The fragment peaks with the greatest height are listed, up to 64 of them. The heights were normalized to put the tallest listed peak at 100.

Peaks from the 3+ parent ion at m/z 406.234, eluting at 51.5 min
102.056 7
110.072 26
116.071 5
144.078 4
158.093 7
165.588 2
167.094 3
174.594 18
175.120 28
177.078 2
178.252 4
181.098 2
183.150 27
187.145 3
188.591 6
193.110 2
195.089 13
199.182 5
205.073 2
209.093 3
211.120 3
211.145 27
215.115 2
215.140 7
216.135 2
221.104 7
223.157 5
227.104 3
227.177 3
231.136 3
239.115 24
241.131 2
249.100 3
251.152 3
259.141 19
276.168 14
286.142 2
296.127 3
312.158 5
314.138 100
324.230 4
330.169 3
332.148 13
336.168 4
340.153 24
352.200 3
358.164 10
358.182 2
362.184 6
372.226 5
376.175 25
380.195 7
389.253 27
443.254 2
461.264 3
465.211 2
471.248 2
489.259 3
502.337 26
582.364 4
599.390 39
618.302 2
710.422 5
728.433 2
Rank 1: HTHIEPLITR
Match confidence: almost certain, 99%
Mods: none | Chemical formula: C54H89N17O15 | Theoretical neutral mass: 1215.6724 Da | Backbone bonds with an ion: 8 of 9 | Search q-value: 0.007 | Species: Desulfitobacterium hafniense | Precursor neutral mass: 1215.680 Da | Order not fixed by the main ion series: H1-T2
Interpreted peaks:
102.06  imm. E
110.07  imm. H
158.09  y1-NH3
175.12  y1
183.15  internal PL-CO
187.15  internal IT-CO
188.59  b3 2+
199.18  internal LI-CO
209.09  internal EP-H2O
211.12  a2
211.15  internal PL
215.14  internal IT
221.10  b2-H2O
223.16  internal HI-CO
227.10  internal EP
227.18  internal LI
239.12  b2
251.15  internal HI
259.14  y2-NH3
276.17  y2
324.23  internal PLI
352.20  internal THI
358.16  b3-H2O
358.18  b6 2+
362.18  internal HIE-H2O
372.23  y3-NH3
376.18  b3
380.20  internal HIE
389.25  y3
461.26  a4
471.25  b4-H2O
489.26  b4
502.34  y4
582.36  y5-NH3
599.39  y5
618.30  b5
710.42  y6-H2O
728.43  y6

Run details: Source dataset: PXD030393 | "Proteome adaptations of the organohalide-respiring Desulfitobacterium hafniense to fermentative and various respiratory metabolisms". The biological material was derived from Desulfitobacterium hafniense DCB-2. Proteins were digested with trypsin. Spectra from Orbitrap Fusion Lumos, fragmentation method HCD.